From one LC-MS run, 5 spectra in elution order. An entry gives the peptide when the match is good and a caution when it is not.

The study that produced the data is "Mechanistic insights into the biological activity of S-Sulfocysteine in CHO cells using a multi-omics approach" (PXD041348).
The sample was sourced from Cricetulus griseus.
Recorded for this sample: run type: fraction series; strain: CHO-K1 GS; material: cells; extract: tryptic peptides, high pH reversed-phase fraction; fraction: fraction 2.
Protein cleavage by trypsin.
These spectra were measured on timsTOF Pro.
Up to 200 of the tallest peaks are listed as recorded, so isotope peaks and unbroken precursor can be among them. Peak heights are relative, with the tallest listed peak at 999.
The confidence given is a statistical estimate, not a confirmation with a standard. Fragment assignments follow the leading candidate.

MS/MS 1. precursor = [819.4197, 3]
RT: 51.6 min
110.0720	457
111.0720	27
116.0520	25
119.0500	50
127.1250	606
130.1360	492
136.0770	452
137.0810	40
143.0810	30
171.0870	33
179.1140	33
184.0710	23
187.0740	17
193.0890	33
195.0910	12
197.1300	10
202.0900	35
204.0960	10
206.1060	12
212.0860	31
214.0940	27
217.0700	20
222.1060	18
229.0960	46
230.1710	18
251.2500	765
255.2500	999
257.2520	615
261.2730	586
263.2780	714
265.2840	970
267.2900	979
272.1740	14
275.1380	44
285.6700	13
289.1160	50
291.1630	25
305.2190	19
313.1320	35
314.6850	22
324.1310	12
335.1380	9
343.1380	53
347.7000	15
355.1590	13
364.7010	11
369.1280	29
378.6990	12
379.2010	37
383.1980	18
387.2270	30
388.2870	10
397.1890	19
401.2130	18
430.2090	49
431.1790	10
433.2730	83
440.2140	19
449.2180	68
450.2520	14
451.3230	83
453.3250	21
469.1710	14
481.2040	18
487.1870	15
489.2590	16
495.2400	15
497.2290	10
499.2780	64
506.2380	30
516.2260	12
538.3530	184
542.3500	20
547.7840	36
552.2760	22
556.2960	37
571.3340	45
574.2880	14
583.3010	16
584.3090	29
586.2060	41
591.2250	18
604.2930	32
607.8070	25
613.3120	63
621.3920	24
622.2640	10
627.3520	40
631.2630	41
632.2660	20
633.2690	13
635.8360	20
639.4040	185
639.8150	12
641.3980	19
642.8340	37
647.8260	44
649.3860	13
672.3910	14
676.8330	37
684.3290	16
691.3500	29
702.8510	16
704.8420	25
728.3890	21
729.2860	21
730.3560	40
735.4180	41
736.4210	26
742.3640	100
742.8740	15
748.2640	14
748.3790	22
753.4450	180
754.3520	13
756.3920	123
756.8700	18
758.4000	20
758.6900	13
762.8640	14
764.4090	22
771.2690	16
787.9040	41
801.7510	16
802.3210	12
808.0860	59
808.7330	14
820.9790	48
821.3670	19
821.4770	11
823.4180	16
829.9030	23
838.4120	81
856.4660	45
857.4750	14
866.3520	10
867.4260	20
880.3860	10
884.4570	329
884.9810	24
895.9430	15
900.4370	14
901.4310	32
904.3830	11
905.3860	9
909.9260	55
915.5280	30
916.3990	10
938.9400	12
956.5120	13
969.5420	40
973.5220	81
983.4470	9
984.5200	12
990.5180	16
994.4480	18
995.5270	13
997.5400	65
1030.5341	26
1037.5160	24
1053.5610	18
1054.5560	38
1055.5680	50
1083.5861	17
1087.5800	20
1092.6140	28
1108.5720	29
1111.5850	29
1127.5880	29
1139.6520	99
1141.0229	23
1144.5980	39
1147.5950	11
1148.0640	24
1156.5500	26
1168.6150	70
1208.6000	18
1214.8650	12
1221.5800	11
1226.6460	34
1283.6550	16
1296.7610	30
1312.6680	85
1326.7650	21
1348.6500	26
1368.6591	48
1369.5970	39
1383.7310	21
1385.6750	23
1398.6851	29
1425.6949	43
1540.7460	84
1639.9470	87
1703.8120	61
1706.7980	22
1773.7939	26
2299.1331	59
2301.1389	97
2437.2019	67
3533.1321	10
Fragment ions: 451.3230 -> y1, 538.3530 -> y2, 639.4040 -> y3, 753.4450 -> y4, 973.5220 -> y6, 1030.5341 -> y7, 1087.5800 -> y8, 1144.5980 -> y9, 730.3560 -> y14 2+, 433.2730 -> b1, 285.6700 -> b2 2+, 627.3520 -> b3, 756.3920 -> b4, 378.6990 -> b4 2+, 884.4570 -> b5, 997.5400 -> b6, 499.2780 -> b6 2+, 1054.5560 -> b7, 1111.5850 -> b8, 556.2960 -> b8 2+, 1168.6150 -> b9, 613.3120 -> b10 2+, 1312.6680 -> b11, 742.3640 -> b14 2+, 1540.7460 -> b15, 1703.8120 -> b16, 621.3920 -> y3-H2O, 735.4180 -> y4-H2O, 450.2520 -> y5-NH3 2+, 956.5120 -> y6-NH3, 1127.5880 -> y9-NH3, 607.8070 -> y10-NH3 2+, 1385.6750 -> y13-NH3, 867.4260 -> b5-NH3, 1037.5160 -> b7-NH3, 547.7840 -> b8-NH3 2+, 1208.6000 -> b10-NH3, 647.8260 -> b11-H2O 2+, 676.8330 -> b12-NH3 2+, 704.8420 -> b13-H2O 2+, 900.4370 -> b17-H2O 2+, 994.4480 -> b19-H2O 2+, 856.4660 -> a5, 969.5420 -> a6, 1083.5861 -> a8, 229.0960 -> int. GGGG, 324.1310 -> int. HGE, 335.1380 -> int. GYN, 110.0720 -> immonium H, 136.0770 -> immonium Y, 127.1250 -> tag reporter, 130.1360 -> tag reporter, 137.0810 -> immonium Y 13C, 736.4210 -> y4-H2O 13C, 857.4750 -> a5 13C, 1055.5680 -> b7 13C
Peptide candidates:
  (+304.21)-QHGEQLGGGGSGGGGYNTSK(+304.21) [99%]

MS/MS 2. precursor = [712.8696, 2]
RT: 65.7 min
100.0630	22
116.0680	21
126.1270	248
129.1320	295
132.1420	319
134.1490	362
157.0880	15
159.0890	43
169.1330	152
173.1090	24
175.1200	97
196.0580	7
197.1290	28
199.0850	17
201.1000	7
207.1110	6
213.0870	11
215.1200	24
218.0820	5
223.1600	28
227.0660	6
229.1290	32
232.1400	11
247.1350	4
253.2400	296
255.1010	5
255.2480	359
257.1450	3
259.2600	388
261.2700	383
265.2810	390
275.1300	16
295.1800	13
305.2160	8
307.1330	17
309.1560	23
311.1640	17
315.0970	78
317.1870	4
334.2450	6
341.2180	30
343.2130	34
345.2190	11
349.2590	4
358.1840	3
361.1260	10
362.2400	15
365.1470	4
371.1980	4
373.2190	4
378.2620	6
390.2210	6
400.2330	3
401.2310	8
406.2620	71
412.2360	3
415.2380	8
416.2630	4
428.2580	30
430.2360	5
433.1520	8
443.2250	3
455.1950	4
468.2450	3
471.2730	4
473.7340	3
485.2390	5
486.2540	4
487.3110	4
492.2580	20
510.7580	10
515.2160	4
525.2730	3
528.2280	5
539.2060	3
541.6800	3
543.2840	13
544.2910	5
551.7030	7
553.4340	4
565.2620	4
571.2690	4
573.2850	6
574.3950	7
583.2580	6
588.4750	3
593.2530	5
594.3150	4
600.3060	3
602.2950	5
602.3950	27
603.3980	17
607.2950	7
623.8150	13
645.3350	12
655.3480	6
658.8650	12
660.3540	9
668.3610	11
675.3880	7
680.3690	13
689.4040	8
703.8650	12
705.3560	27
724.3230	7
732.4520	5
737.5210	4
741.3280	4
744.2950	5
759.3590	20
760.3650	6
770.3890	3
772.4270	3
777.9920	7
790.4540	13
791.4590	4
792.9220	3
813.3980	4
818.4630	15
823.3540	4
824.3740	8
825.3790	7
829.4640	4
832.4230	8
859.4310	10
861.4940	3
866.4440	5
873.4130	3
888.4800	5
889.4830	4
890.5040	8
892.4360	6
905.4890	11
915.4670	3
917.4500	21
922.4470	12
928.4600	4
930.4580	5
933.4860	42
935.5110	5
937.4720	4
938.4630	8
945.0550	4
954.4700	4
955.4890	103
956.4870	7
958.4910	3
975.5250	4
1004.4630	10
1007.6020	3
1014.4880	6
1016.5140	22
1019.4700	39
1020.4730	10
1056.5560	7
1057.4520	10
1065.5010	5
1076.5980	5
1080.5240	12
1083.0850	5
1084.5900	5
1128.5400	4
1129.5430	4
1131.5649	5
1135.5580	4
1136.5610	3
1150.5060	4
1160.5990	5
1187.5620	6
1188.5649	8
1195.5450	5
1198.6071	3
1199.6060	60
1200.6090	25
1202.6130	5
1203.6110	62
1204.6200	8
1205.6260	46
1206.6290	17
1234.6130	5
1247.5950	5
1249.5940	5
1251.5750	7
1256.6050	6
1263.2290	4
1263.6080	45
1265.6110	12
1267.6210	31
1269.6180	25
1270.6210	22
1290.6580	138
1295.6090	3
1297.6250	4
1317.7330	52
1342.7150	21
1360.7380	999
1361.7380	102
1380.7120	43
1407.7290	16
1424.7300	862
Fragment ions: 175.1200 -> y1, 232.1400 -> y2, 345.2190 -> y3, 492.2580 -> y4, 607.2950 -> y5, 823.3540 -> y7, 922.4470 -> y8, 1019.4700 -> y9, 406.2620 -> b1, 602.3950 -> b3, 689.4040 -> b4, 818.4630 -> b5, 933.4860 -> b6, 1080.5240 -> b7, 759.3590 -> y7-CH4SO, 955.4890 -> y9-CH4SO, 915.4670 -> b6-H2O, 378.2620 -> a1, 574.3950 -> a3, 905.4890 -> a6, 703.8650 -> precursor-H2O 2+, 1424.7300 -> precursor, 305.2160 -> whole tag, 126.1270 -> tag reporter, 129.1320 -> tag reporter, 132.1420 -> tag reporter, 134.1490 -> tag reporter, 603.3980 -> b3 13C, 760.3650 -> y7-CH4SO 13C, 956.4870 -> y9-CH4SO 13C, 1020.4730 -> y9 13C
Peptide candidates:
  (+304.21)-TPVSEDM(+15.99)LGR [90%]

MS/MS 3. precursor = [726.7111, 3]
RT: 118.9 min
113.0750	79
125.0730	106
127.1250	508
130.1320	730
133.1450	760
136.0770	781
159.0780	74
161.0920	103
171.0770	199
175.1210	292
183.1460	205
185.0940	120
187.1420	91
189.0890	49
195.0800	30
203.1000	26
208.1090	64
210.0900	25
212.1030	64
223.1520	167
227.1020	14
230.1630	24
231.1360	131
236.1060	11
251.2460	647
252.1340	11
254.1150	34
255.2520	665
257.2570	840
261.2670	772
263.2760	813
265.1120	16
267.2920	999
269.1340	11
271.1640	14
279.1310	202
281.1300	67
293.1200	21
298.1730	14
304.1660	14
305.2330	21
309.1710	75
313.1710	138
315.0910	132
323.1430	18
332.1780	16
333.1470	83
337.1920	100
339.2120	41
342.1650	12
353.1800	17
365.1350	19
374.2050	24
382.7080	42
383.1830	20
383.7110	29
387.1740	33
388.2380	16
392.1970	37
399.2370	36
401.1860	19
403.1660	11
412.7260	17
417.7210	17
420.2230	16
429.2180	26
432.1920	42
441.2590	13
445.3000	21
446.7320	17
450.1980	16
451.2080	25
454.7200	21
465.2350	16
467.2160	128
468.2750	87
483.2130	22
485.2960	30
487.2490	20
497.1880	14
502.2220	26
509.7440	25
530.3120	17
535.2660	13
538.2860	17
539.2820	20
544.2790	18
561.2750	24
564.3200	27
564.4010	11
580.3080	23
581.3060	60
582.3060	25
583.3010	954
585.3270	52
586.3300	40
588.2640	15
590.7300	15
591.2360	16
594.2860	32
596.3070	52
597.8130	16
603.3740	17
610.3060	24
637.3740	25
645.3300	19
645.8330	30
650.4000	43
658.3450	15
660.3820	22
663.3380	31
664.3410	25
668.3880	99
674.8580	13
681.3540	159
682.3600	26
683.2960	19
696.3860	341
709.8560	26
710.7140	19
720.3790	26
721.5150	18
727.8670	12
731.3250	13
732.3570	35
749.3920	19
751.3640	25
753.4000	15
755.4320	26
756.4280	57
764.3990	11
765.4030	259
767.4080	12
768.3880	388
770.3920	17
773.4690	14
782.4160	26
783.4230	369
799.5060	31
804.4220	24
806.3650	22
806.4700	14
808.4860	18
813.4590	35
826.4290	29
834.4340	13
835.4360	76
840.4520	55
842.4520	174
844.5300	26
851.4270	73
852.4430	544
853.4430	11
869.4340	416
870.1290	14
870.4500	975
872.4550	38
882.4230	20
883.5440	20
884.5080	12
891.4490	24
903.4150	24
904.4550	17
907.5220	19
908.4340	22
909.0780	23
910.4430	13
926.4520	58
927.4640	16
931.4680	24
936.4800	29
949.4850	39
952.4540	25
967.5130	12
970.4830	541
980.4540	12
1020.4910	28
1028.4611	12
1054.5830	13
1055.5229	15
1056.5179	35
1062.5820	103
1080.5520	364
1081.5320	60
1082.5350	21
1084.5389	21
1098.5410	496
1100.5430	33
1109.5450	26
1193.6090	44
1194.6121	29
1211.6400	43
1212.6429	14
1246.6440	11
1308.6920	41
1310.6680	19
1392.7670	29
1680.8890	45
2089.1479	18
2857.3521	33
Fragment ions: 175.1210 -> y1, 304.1660 -> y2, 467.2160 -> y3, 580.3080 -> y4, 681.3540 -> y5, 768.3880 -> y6, 869.4340 -> y7, 970.4830 -> y8, 1098.5410 -> y9, 1211.6400 -> y10, 1308.6920 -> y11, 468.2750 -> b1, 583.3010 -> b2, 696.3860 -> b3, 783.4230 -> b4, 870.4500 -> b5, 967.5130 -> b6, 450.1980 -> y3-NH3, 663.3380 -> y5-H2O, 332.1780 -> y5-H2O 2+, 751.3640 -> y6-NH3, 851.4270 -> y7-H2O, 952.4540 -> y8-H2O, 1081.5320 -> y9-NH3, 1193.6090 -> y10-H2O, 597.8130 -> y10-NH3 2+, 645.8330 -> y11-H2O 2+, 765.4030 -> b4-H2O, 852.4430 -> b5-H2O, 949.4850 -> b6-H2O, 1062.5820 -> b7-H2O, 668.3880 -> a3, 842.4520 -> a5, 203.1000 -> int. TT, 298.1730 -> int. SPI, 465.2350 -> int. STLY, 136.0770 -> immonium Y, 127.1250 -> tag reporter, 130.1320 -> tag reporter, 133.1450 -> tag reporter, 664.3410 -> y5-H2O 13C, 682.3600 -> y5 13C, 853.4430 -> b5-H2O 13C, 1082.5350 -> y9-NH3 13C, 1194.6121 -> y10-H2O 13C, 1212.6429 -> y10 13C
Peptide candidates:
  (+304.21)-YDLSSPIQTTSTLYER [99%]

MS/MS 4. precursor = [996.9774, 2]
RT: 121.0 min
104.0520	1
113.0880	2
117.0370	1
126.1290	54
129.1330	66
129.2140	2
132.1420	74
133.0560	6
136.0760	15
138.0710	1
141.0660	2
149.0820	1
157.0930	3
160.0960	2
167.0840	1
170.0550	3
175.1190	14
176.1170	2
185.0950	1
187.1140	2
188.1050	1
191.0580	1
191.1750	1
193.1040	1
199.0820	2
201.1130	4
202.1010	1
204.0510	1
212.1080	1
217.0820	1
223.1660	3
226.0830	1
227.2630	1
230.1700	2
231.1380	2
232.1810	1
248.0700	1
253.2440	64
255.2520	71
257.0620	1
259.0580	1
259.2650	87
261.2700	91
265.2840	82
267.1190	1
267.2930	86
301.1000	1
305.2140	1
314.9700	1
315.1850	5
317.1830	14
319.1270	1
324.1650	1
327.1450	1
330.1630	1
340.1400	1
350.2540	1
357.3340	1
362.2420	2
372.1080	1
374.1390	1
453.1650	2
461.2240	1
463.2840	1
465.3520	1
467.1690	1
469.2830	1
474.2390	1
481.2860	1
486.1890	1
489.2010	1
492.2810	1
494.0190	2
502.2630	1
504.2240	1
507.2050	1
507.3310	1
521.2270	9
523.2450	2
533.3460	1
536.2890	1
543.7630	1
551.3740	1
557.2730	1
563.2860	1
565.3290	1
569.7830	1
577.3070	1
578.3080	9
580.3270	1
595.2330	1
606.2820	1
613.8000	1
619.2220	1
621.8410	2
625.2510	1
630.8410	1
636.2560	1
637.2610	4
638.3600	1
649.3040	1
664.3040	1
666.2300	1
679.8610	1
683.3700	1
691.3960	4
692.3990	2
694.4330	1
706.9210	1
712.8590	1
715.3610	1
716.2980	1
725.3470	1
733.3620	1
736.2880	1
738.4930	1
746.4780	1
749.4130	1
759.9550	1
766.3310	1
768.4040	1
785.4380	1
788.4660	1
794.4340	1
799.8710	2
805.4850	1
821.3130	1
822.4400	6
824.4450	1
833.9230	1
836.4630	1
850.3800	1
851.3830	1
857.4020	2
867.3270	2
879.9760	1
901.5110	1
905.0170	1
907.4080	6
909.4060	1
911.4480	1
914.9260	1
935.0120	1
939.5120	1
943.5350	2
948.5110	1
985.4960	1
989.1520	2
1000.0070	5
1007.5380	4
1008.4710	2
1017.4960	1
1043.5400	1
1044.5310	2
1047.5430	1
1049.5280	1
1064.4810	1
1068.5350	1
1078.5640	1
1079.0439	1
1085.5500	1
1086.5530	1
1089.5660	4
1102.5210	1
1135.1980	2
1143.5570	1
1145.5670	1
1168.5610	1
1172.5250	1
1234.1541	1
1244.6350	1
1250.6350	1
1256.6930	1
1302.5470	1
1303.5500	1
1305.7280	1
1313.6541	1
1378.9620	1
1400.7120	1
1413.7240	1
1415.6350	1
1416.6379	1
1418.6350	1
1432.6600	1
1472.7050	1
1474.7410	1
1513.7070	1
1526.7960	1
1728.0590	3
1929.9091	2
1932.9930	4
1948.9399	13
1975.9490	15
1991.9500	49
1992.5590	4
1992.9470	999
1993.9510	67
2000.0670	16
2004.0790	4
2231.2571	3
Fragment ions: 175.1190 -> y1, 521.2270 -> y3, 636.2560 -> y4, 850.3800 -> y6, 907.4080 -> y7, 1008.4710 -> y8, 1302.5470 -> y10, 1415.6350 -> y11, 362.2420 -> b1, 463.2840 -> b2, 578.3080 -> b3, 691.3960 -> b4, 822.4400 -> b5, 985.4960 -> b6, 1143.5570 -> b8, 1244.6350 -> b9, 1472.7050 -> b11, 619.2220 -> y4-NH3, 1068.5350 -> b7-H2O, 1992.9470 -> precursor, 104.0520 -> immonium M, 136.0760 -> immonium Y, 305.2140 -> whole tag, 126.1290 -> tag reporter, 129.1330 -> tag reporter, 132.1420 -> tag reporter, 692.3990 -> b4 13C, 851.3830 -> y6 13C, 1303.5500 -> y10 13C, 1416.6379 -> y11 13C, 1993.9510 -> precursor 13C
Peptide candidates:
  (+304.21)-GTDIMYTGTIDC(+57.02)WR [60%]
  other [40%]

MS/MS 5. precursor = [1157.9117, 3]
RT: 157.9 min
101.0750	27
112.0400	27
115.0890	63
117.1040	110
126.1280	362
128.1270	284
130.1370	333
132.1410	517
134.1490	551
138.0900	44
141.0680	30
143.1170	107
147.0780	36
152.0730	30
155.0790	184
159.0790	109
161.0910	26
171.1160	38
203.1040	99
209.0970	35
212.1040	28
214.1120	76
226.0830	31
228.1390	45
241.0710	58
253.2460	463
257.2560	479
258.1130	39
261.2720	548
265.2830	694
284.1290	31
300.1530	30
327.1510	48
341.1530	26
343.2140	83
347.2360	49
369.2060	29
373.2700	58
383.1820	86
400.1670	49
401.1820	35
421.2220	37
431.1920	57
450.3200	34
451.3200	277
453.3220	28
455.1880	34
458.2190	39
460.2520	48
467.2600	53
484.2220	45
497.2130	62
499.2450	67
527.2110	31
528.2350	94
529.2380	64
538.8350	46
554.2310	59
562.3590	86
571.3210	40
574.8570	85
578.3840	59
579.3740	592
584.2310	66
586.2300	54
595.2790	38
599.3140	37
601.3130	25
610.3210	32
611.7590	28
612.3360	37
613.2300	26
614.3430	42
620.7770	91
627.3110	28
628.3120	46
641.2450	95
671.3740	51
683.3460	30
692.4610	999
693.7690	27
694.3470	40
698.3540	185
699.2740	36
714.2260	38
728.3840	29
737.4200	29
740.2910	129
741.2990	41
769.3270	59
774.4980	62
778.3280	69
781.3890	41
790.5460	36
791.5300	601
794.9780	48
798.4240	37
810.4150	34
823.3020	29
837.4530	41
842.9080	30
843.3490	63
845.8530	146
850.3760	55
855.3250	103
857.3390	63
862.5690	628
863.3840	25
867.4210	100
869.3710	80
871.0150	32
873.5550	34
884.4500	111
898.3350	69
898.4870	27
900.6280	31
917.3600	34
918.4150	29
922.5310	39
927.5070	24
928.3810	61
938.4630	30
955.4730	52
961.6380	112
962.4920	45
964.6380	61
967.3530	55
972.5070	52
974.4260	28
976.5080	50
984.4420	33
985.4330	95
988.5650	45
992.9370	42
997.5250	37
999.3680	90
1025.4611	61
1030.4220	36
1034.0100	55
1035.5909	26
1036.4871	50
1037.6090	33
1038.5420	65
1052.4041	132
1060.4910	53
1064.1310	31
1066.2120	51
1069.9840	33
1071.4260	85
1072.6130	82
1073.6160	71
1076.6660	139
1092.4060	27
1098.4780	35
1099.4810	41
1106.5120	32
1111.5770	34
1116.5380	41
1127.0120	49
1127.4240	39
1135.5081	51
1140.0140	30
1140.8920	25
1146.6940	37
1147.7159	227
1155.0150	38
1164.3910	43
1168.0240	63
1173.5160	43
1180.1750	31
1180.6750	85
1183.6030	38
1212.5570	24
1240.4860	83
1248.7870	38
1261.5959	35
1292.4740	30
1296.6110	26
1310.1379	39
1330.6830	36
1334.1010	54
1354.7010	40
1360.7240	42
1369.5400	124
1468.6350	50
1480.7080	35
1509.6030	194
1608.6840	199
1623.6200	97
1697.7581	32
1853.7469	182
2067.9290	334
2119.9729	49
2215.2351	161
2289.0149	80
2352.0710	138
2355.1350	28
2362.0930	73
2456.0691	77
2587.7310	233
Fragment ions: 451.3200 -> y1, 579.3740 -> y2, 692.4610 -> y3, 791.5300 -> y4, 862.5690 -> y5, 961.6380 -> y6, 1076.6660 -> y7, 538.8350 -> y7 2+, 1072.6130 -> y18 2+, 2215.2351 -> y19, 1180.1750 -> y21 2+, 527.2110 -> b6, 584.2310 -> b7, 641.2450 -> b8, 562.3590 -> y2-NH3, 774.4980 -> y4-NH3, 1035.5909 -> y17-NH3 2+, 212.1040 -> int. PGG, 300.1530 -> int. GLE, 126.1280 -> tag reporter, 128.1270 -> tag reporter, 130.1370 -> tag reporter, 132.1410 -> tag reporter, 134.1490 -> tag reporter
Peptide candidates:
  (+42.01)-SEPGGGGGGGGGEDGSAGLEVSAVQNVADVAVLQK(+304.21) [90%]